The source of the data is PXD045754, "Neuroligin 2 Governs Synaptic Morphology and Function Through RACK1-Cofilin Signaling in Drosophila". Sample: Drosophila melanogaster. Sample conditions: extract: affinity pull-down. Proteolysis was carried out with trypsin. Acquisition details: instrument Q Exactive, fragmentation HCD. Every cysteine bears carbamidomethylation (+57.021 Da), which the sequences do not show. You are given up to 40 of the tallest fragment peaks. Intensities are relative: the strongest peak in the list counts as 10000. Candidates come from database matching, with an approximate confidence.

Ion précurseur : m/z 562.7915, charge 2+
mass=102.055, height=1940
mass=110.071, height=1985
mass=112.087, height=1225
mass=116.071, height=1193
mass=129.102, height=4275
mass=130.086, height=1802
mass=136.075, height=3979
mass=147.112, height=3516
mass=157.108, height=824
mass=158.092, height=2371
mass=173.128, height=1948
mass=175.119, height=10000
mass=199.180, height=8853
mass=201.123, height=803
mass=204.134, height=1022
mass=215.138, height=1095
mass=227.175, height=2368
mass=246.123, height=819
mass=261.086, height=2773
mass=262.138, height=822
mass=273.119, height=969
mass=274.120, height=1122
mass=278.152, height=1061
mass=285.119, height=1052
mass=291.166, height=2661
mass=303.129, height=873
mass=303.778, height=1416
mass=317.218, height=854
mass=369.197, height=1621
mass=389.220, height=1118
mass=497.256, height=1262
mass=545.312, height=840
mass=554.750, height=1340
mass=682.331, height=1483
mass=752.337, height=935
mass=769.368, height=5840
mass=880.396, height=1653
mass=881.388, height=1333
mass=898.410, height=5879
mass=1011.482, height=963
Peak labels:
102.055 → imm. E
110.071 → imm. H
112.087 → imm. R-NH3
157.108 → y1-H2O
158.092 → y1-NH3
175.119 → y1
199.180 → a2
227.175 → b2
273.119 → SGQ internal
369.197 → y3
497.256 → y4
682.331 → y6
752.337 → y7-NH3
769.368 → y7
880.396 → y8-H2O
881.388 → y8-NH3
898.410 → y8
Possible sequences:
#1 LLESGQQGHR, probability 99%
Modifications: none; Formula: C46H77N17O16; Calculated monoisotopic mass: 1123.5734 Da; Mass error: -4.4 ppm; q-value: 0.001; Protein: Chitinase-like protein Idgf3 (Idgf3, Q8MLZ7); Protein positions: 121-130; Organism: Drosophila melanogaster; Measured neutral mass: 1123.568 Da; Residues the ladder does not order: G5-Q6, G8-H9